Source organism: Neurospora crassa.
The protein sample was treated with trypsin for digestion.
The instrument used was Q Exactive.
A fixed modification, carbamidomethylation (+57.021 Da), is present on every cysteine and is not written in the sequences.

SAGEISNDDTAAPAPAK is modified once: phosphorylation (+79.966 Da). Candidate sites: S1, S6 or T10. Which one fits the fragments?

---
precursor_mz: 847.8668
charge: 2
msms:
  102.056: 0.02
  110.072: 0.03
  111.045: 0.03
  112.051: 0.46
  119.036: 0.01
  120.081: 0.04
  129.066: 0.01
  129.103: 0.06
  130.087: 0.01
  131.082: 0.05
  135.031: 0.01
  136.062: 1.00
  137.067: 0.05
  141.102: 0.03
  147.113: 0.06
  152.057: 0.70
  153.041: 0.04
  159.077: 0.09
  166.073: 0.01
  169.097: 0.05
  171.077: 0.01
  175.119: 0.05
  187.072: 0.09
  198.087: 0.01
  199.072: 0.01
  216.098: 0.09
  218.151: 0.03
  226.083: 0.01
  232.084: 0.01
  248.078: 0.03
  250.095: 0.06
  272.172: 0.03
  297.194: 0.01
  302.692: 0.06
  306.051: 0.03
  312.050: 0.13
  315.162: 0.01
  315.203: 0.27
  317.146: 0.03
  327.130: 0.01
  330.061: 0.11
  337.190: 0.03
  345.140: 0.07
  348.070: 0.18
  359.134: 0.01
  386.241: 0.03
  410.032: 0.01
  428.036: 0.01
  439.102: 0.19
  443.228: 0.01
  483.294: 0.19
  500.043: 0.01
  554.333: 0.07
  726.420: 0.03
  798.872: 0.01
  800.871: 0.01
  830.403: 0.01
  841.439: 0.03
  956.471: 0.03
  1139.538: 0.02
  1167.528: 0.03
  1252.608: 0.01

When tested against y8 at 726.420, y9 at 841.439 and y10 at 956.471, the placement at S6 holds and the placement at T10 does not. Putting the modification on S6 matches b2 at 159.077, b3 at 216.098 and b4 at 345.140; putting it on S1 does not. The modification resides on S6; written in full, SAGEIS[Phospho]NDDTAAPAPAK.

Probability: 99%
Identified fragments:
102.056	imm(E)
129.103	y1-H2O
130.087	y1-NH3
131.082	a2
147.113	y1
159.077	b2
198.087	b3-H2O
216.098	b3
218.151	y2
297.194	y3-H2O
315.203	y3
317.146	a4
327.130	b4-H2O
337.190	int APAP
345.140	b4
386.241	y4
483.294	y5
554.333	y6
726.420	y8
798.872	precursor-H3PO4++
841.439	y9
956.471	y10
1139.538	y12-H3PO4
1252.608	y13-H3PO4